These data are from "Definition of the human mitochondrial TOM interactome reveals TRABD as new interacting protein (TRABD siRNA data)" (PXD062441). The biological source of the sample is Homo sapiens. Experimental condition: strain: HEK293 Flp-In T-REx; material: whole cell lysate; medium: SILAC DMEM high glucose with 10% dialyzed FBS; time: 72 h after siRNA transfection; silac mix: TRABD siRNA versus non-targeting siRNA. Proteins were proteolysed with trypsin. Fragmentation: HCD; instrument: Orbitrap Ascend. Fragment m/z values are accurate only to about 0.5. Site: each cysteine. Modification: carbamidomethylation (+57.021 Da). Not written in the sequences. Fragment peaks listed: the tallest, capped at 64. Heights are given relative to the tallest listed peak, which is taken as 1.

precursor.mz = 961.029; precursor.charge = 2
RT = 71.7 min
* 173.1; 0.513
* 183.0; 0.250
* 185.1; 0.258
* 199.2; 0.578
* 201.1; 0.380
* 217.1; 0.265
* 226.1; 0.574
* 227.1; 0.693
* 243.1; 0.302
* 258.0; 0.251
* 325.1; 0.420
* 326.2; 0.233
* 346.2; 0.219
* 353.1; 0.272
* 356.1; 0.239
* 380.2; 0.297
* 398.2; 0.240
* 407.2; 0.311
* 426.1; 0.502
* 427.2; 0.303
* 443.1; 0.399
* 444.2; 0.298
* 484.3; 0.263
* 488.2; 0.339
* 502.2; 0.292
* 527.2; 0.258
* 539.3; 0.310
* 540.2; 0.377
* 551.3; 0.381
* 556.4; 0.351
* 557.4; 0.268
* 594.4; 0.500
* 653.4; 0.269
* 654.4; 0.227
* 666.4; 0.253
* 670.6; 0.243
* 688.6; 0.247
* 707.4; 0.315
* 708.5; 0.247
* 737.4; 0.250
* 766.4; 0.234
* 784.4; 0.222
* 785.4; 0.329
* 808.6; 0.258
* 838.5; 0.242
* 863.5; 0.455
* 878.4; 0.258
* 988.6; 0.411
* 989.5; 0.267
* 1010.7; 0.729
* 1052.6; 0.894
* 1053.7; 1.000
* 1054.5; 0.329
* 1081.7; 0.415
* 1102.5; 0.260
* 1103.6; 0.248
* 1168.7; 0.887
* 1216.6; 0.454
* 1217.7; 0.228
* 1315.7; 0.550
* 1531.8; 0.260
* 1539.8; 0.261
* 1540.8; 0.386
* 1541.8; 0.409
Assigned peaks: 353.1 is y3 | 594.4 is y5 | 707.4 is y6 | 863.5 is y8 | 1010.7 is y9 | 1081.7 is y10 | 1168.7 is y11 | 1315.7 is y12 | 1531.8 is y14 | 766.4 is y14++ | 227.1 is b2 | 199.2 is a2
What it could be:
- LLYDTFSAFGVILQTPK(+8) (confidence 0.99)
PTMs: a heavy SILAC label on K17; Molecular formula: C86[13C]6H141N17[15N]2O25; Monoisotopic mass: 1920.0488 Da; Matched intensity: 25%; Bond coverage: 10 of 16; Protein match: Splicing factor 3B subunit 4 (SF3B4, Q15427); Taxon: Homo sapiens; Residues whose order the peaks leave open: D4-T5, G10-V11, L13-Q14, T15-K17